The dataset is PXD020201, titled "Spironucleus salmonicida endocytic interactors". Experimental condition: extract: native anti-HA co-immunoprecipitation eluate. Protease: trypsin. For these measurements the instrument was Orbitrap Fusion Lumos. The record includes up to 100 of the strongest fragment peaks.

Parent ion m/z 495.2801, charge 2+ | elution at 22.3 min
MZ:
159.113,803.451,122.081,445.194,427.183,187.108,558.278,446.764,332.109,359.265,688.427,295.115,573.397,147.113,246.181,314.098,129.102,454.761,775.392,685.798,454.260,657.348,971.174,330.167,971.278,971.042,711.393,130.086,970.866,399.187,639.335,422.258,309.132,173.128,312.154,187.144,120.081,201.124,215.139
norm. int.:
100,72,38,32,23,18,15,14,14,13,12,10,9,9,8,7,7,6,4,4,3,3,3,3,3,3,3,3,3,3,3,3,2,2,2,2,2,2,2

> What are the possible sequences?
SVDDTIIVK
Reliability: firm, 99%

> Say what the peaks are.
y1-H2O = 129.102, y1-NH3 = 130.086, y1 = 147.113, a2 = 159.113, b2 = 187.108, int TI-CO = 187.144, int TI = 215.139, y2 = 246.181, int DTI-H2O = 312.154, int DDT-H2O = 314.098, int DTI = 330.167, int DDT = 332.109, y3 = 359.265, int DDTI = 445.194, y5 = 573.397, y6 = 688.427, y7 = 803.451